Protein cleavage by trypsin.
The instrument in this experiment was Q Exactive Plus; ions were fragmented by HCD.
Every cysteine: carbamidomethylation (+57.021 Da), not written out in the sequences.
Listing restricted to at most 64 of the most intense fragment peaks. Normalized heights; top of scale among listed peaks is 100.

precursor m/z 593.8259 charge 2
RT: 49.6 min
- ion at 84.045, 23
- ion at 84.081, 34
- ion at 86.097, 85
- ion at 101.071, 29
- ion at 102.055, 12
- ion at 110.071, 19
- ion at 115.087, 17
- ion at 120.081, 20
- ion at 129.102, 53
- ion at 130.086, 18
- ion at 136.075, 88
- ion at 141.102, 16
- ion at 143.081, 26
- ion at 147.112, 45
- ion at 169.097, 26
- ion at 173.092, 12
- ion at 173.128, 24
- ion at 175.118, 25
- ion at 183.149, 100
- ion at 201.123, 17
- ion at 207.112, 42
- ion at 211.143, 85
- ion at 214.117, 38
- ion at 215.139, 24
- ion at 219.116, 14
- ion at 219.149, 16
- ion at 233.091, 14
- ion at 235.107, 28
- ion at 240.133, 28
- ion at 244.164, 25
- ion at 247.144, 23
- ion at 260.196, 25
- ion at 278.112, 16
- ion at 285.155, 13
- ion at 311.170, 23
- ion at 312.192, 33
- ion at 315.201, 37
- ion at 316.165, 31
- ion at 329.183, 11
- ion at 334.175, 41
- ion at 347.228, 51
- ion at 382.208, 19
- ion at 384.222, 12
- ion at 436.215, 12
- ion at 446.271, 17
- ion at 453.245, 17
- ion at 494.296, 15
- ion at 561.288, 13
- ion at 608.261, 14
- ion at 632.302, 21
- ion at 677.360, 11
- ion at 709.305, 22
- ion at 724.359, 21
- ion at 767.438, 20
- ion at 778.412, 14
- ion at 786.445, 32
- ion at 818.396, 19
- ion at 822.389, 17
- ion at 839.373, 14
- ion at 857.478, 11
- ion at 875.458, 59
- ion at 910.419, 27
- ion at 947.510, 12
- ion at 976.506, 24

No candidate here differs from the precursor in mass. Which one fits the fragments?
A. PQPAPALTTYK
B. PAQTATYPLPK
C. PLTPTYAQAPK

Option C. Counting the matched b and y ions gives 1 for A, 3 for B and 9 for C.

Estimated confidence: 99%
Assignments:
mz,ion
84.045,Imm-Q-17
84.081,Imm-K-17
86.097,Imm-L/I
101.071,Imm-Q
129.102,y1-18
130.086,y1-17
136.075,Imm-Y
147.112,y1
183.149,a2
211.143,b2
244.164,y2
312.192,b3
315.201,y3
632.302,internal PTYAQA
677.360,y6
778.412,y7
875.458,y8
976.506,y9